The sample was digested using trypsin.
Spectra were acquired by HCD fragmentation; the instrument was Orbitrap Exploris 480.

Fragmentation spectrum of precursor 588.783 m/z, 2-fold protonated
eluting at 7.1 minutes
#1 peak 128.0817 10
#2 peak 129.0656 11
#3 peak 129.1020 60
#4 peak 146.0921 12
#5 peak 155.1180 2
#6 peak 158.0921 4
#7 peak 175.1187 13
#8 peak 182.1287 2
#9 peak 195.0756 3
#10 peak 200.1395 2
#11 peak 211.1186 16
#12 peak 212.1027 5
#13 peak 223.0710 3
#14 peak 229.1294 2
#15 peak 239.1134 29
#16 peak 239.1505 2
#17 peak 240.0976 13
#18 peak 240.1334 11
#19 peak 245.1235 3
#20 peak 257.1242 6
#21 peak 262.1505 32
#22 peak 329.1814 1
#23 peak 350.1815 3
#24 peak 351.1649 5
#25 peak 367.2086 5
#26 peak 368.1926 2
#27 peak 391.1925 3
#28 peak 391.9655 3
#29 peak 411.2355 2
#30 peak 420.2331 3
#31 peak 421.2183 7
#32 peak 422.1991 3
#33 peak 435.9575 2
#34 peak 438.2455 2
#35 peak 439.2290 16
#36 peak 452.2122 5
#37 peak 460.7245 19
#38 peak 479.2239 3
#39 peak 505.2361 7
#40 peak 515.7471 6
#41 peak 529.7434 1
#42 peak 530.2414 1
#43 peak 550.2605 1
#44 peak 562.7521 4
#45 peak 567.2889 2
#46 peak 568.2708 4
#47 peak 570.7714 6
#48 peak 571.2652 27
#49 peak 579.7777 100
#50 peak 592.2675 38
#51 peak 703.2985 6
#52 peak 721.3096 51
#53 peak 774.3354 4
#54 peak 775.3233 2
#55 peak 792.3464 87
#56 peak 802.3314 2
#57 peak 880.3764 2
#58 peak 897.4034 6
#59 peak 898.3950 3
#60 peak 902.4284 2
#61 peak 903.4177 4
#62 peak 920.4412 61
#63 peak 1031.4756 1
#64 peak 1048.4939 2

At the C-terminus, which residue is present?
Arginine [R].

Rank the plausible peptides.
QQKAESNESR, 99%

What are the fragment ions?
158.09 = y1-NH3, 175.12 = y1, 200.14 = internal KA, 229.13 = a2, 239.11 = b2-H2O, 240.10 = b2-NH3, 245.12 = y2-NH3, 257.12 = b2, 262.15 = y2, 329.18 = internal KAE, 367.21 = b3-H2O, 368.19 = b3-NH3, 391.19 = y3, 438.25 = b4-H2O, 439.23 = b4-NH3, 452.21 = y8-NH3++, 460.72 = y8++, 505.24 = y4, 515.75 = y9-H2O++, 567.29 = b5-H2O, 568.27 = b5-NH3, 579.78 = prec-H2O++, 592.27 = y5, 703.30 = y6-H2O, 721.31 = y6, 774.34 = y7-H2O, 775.32 = y7-NH3, 792.35 = y7, 897.40 = b8-H2O, 898.40 = b8-NH3, 902.43 = y8-H2O, 903.42 = y8-NH3, 920.44 = y8, 1031.48 = y9-NH3, 1048.49 = y9